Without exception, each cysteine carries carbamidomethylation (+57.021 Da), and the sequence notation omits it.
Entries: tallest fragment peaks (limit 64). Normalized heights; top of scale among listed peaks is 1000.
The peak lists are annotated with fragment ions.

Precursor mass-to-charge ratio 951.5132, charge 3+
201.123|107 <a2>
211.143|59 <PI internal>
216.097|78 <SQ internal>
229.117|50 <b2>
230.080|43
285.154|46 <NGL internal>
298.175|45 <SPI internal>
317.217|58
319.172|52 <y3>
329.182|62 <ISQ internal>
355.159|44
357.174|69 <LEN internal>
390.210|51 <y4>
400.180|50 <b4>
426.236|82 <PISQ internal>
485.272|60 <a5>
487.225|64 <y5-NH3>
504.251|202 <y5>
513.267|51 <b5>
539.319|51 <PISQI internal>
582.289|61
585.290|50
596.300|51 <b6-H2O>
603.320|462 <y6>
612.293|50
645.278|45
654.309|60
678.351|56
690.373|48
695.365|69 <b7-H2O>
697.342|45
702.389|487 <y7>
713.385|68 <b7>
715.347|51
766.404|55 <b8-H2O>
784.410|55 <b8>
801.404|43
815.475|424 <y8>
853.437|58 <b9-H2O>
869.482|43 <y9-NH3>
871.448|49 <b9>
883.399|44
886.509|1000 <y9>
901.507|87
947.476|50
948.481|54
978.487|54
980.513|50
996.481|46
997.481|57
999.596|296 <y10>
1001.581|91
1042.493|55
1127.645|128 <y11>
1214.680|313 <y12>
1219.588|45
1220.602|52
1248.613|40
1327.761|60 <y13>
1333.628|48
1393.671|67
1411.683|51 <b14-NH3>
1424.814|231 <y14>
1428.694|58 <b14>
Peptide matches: {"LDNGLTVASLENNSPISQIALVVNAGSR": "99%"}
PTMs: none
Calculated mass: 2851.5039 Da
Precursor error: +4.8 ppm
Bonds covered: 18 of 27
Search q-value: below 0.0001
Measured neutral mass: 2851.518 Da
Order not fixed by the main ion series: L1-D2, N3-G4, T6-V7, L10-S14, G26-R28

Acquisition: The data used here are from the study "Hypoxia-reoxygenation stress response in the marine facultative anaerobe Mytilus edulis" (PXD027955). Biological source: Mytilus edulis. Recorded for this sample: material: digestive gland mitochondria; extract: phosphoprotein enrichment; treatment: normoxic control. Enzyme used for proteolysis: trypsin. Spectra were acquired on Q Exactive.